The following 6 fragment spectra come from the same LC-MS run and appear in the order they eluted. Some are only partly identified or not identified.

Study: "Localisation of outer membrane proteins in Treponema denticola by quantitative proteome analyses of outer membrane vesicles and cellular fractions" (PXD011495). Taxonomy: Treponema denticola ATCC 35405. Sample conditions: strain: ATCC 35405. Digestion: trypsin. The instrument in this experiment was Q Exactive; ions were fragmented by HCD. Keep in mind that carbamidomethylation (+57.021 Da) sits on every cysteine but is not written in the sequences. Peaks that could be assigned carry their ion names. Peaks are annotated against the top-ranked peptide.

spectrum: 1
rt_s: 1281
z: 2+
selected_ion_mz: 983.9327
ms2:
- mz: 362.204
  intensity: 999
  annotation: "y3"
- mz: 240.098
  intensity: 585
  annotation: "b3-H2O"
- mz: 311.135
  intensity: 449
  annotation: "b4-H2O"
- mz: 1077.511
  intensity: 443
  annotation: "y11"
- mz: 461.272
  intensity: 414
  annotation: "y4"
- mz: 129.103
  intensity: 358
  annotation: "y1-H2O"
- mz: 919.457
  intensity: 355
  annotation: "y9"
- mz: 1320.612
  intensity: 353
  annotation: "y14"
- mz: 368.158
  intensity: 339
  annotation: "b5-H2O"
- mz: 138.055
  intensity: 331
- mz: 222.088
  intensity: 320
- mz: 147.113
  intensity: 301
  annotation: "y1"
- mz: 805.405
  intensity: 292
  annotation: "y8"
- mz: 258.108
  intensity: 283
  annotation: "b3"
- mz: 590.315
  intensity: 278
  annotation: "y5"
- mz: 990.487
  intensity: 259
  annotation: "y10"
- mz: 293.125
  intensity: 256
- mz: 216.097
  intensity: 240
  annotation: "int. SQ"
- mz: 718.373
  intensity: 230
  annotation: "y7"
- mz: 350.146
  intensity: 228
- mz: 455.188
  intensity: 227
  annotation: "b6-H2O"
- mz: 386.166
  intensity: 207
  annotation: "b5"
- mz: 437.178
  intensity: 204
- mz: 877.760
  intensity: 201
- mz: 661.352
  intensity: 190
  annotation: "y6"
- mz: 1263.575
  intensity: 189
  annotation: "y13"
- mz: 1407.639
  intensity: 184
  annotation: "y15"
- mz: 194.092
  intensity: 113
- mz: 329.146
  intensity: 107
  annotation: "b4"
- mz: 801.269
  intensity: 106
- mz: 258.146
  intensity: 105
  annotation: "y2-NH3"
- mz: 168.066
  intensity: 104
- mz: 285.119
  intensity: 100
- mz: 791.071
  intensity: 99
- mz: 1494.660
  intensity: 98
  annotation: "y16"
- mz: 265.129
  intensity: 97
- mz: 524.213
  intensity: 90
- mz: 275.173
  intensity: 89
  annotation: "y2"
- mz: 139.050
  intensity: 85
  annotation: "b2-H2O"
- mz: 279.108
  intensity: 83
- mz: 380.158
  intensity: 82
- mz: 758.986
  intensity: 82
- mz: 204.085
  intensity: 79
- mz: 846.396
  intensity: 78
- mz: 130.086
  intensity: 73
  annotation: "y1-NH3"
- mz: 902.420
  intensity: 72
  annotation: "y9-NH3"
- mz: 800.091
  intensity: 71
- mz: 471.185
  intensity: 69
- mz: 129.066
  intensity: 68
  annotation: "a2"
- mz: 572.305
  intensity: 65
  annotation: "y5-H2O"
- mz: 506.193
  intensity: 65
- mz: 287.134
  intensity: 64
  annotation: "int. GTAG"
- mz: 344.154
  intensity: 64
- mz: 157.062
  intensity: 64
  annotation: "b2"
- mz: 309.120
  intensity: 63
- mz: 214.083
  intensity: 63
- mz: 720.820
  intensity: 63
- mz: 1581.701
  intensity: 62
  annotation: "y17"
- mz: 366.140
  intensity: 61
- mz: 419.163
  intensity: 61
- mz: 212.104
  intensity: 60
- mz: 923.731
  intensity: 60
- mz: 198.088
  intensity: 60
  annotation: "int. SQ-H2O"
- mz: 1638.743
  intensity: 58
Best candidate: (+42.01)-GGTAGSSSGGESANSGAEVSQK
Chance of being right: 75%
Alternative assignments: nothing close
Observed mass: 1965.851 Da

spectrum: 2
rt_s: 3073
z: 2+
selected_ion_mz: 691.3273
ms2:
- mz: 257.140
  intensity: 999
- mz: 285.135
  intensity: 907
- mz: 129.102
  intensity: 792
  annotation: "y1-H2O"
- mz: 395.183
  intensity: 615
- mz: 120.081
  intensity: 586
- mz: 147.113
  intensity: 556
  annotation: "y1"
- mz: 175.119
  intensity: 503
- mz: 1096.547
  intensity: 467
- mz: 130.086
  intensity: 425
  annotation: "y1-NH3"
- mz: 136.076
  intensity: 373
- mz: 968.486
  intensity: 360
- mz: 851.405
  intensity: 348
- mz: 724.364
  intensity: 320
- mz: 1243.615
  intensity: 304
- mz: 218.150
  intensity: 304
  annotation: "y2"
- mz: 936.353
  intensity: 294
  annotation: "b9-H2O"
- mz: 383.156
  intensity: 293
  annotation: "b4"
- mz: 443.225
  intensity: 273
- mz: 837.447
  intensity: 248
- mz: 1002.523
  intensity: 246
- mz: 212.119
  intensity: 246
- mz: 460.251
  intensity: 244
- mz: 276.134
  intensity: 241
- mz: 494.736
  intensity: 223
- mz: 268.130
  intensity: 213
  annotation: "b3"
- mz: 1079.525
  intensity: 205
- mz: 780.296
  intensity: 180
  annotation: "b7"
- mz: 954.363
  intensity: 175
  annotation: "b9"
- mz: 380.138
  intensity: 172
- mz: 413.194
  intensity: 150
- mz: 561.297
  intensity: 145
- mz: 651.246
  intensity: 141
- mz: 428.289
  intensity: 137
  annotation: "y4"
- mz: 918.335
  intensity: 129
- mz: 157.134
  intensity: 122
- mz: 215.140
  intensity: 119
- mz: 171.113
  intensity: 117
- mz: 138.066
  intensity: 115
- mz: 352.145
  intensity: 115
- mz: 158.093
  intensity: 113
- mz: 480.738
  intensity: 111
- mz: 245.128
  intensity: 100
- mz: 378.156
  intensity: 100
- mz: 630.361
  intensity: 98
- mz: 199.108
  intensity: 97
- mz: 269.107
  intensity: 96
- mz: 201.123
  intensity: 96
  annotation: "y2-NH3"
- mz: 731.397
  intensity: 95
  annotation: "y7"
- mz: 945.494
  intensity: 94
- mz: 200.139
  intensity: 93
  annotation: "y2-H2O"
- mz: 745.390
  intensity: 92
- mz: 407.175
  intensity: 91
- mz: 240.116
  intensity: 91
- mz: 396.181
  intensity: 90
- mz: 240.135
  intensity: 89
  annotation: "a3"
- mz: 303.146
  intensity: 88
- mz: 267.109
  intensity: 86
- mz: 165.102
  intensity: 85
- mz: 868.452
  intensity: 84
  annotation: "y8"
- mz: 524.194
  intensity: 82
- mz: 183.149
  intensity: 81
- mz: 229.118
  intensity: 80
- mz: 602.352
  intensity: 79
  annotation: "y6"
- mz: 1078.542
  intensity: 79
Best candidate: GN(-17.03)LDMHESSPLAK
Chance of being right: 70%
Alternative assignments: nothing close
Observed mass: 1380.640 Da

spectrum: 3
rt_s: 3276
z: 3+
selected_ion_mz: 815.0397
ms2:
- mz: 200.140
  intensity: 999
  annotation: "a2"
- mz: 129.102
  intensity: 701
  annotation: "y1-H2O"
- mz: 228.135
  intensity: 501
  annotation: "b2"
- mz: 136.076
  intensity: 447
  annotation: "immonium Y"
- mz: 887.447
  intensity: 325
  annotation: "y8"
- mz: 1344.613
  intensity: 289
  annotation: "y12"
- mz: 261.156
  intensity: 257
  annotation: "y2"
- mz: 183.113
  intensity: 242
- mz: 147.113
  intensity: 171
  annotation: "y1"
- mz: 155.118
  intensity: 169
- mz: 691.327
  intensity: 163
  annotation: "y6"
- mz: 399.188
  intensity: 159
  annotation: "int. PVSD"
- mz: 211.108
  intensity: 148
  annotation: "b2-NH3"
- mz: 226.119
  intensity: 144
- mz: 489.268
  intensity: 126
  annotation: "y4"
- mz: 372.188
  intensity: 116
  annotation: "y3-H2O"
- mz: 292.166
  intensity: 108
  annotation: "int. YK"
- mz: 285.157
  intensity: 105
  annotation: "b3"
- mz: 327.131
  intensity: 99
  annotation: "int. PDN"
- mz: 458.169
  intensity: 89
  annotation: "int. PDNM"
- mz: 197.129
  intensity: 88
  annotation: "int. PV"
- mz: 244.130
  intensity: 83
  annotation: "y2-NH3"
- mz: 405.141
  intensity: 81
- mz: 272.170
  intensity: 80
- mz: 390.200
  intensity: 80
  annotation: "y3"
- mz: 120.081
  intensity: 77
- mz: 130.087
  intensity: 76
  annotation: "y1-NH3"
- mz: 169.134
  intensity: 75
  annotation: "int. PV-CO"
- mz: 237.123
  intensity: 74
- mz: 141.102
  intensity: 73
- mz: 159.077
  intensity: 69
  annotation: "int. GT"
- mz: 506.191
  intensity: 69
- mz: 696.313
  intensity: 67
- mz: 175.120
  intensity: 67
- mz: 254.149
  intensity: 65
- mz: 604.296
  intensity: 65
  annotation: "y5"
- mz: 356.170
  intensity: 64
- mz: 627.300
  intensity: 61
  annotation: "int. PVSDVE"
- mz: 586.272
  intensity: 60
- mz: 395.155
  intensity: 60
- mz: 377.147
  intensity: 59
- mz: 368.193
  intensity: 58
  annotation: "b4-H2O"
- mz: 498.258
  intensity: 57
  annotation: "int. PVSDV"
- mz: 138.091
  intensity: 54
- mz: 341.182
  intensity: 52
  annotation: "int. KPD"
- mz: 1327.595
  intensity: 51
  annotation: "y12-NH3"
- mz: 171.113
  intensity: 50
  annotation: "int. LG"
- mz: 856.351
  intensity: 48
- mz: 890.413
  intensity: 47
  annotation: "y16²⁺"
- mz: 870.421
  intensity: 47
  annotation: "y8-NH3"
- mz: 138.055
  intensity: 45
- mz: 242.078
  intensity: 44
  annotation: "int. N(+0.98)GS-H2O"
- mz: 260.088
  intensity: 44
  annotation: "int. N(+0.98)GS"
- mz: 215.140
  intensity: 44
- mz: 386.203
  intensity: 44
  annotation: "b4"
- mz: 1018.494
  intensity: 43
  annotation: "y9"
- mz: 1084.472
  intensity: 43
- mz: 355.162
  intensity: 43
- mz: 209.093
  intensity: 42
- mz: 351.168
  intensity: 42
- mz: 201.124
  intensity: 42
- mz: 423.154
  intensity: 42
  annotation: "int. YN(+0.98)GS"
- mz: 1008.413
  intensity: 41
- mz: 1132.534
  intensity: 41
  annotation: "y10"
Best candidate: NLGTYN(+0.98)GSYKPDNMPVSDVENK
Chance of being right: 95%
Alternative assignments: nothing close
Share of listed intensity explained: 76%; Observed mass: 2442.097 Da

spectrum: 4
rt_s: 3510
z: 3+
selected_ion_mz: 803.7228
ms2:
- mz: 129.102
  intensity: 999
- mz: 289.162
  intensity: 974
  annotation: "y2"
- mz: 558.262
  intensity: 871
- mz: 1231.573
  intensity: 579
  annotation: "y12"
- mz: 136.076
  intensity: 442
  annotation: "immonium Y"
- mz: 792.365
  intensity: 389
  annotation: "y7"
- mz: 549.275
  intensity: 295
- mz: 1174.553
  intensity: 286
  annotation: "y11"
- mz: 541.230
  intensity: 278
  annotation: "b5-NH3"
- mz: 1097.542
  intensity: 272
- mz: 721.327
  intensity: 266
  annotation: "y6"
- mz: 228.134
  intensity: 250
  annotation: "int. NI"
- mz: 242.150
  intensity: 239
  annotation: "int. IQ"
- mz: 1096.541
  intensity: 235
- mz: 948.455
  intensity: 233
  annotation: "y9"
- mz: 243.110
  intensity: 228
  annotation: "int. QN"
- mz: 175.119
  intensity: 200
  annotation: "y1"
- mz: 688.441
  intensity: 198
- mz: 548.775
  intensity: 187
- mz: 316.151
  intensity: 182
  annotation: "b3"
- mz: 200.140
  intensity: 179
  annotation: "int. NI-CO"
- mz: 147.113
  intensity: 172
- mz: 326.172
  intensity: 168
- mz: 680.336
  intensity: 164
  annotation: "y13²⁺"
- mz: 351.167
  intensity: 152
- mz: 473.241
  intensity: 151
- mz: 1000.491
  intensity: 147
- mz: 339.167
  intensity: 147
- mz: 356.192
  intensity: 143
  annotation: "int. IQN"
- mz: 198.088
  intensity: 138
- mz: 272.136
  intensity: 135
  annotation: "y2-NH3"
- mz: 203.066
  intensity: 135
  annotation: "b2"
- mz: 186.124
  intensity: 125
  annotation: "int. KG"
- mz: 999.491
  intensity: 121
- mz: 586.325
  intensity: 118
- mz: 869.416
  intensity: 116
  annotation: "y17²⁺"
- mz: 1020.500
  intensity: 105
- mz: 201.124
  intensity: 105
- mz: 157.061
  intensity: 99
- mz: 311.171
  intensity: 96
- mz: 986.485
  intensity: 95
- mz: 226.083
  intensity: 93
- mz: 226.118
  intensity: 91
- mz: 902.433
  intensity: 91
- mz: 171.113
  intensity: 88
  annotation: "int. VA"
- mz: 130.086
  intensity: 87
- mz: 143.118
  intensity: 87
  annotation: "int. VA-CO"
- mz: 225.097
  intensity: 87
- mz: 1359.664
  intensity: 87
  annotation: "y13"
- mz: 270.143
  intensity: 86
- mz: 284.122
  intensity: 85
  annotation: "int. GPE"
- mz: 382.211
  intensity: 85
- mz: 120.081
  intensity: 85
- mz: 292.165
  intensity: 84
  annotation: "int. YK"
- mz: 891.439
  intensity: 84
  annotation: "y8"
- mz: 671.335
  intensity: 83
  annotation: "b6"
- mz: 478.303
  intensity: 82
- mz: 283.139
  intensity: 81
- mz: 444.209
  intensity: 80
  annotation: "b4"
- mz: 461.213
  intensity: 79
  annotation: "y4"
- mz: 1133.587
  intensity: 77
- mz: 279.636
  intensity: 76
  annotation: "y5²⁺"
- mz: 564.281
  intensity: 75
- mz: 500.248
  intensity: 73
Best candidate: SDIQNIASGYKGPEGVAYPGDNR picked at isotope +1
Chance of being right: 99%
Alternative assignments: nothing close
Share of listed intensity explained: 52%; Observed mass: 2408.147 Da (M+1 peak)

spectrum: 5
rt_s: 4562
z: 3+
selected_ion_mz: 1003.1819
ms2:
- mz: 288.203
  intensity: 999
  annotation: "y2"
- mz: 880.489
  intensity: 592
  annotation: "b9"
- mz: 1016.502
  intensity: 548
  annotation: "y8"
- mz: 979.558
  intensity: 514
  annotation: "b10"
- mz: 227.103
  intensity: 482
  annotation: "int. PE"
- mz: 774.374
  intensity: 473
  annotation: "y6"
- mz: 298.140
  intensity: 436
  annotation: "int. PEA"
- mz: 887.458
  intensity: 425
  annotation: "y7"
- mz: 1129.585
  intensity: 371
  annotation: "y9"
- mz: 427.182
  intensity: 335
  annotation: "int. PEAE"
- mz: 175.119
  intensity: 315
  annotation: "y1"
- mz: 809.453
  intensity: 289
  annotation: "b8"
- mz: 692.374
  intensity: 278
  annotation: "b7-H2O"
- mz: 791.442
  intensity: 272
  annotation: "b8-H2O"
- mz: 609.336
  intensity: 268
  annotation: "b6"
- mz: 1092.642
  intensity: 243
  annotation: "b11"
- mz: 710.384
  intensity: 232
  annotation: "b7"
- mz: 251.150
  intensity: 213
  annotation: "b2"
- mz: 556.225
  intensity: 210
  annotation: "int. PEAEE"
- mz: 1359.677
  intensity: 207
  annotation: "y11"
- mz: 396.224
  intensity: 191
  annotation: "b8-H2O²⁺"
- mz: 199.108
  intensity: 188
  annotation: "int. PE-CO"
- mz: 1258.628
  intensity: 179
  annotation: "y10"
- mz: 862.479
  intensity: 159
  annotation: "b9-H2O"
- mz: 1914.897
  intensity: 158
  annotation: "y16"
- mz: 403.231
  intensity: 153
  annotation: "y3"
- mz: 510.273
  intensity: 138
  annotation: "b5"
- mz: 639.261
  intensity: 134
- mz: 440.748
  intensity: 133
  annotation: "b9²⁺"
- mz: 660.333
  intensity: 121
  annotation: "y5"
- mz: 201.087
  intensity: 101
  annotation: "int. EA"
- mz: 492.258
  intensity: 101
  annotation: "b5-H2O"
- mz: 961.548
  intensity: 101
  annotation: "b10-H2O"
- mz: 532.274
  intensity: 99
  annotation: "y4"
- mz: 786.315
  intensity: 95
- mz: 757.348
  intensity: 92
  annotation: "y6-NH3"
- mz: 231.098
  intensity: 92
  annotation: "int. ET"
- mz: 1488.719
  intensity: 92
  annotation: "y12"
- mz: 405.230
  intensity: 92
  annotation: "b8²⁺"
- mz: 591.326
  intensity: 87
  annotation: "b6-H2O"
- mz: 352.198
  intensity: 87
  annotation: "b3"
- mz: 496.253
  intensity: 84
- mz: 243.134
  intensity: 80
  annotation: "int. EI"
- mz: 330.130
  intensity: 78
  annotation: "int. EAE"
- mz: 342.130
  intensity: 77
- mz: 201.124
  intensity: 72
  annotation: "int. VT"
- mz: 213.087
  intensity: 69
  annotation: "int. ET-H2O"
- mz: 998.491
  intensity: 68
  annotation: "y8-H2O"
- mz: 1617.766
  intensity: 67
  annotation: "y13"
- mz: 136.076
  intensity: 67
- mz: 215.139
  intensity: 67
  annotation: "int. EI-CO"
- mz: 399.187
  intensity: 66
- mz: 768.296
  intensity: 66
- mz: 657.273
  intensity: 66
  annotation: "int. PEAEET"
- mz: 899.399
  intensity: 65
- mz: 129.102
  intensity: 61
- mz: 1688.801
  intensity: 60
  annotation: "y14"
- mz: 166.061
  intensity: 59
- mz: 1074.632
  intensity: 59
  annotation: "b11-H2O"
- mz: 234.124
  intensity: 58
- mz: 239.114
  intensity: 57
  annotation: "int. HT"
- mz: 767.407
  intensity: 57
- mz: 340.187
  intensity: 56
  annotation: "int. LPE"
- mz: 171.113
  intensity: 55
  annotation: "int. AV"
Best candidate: IHTSAVTVAVLPEAEETEIEINQEDLR picked at isotope +1
Chance of being right: 98%
Alternative assignments: nothing close
Share of listed intensity explained: 92%; Observed mass: 3006.524 Da (M+1 peak)

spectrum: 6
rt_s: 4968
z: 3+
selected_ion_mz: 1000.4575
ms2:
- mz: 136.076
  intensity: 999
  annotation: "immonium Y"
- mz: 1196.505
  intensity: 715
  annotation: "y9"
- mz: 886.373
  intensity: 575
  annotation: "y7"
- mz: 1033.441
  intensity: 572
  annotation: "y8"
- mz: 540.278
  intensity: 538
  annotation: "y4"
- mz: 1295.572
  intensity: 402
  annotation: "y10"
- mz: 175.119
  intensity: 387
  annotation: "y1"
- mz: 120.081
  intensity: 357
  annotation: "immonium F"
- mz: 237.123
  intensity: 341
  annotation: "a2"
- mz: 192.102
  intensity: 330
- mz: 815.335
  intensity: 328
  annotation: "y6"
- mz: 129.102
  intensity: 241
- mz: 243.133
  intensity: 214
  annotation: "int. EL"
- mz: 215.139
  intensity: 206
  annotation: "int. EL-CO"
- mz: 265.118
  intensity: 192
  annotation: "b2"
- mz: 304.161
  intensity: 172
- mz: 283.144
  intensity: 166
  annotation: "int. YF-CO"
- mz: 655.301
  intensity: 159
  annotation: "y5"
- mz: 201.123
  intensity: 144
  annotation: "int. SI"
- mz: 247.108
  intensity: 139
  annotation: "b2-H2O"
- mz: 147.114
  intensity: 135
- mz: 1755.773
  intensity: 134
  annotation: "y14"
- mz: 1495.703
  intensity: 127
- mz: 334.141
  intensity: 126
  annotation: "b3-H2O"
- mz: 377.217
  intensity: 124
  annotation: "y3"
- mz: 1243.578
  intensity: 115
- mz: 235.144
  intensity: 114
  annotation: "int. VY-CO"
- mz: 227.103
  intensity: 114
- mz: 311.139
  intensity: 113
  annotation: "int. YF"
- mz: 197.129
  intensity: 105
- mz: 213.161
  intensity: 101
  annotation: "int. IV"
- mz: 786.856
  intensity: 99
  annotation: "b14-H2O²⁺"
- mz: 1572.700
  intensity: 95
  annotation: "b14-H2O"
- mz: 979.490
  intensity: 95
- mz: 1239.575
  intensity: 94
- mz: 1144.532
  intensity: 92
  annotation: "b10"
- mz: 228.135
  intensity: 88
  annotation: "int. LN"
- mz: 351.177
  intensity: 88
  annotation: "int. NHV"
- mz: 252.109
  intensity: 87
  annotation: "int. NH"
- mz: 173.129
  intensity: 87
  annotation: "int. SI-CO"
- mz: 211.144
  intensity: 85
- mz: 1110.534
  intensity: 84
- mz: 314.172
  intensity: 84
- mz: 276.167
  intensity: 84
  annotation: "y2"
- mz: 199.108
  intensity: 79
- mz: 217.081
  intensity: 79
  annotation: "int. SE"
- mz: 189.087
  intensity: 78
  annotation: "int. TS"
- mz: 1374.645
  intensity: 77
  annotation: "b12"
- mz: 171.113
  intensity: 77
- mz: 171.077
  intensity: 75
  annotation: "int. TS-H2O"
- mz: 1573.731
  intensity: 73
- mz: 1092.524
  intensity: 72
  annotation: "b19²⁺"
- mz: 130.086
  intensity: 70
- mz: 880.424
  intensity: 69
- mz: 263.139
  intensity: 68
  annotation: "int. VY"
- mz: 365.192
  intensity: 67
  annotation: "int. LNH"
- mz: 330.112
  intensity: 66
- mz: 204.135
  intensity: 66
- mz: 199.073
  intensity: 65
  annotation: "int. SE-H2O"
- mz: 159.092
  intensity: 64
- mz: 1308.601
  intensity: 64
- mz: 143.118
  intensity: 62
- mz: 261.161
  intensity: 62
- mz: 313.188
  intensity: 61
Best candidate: YTSEGELLNHVMESIVYFACDYTTR picked at isotope +1
Chance of being right: 99%
Alternative assignments: nothing close
Share of listed intensity explained: 76%; Observed mass: 2998.351 Da (M+1 peak)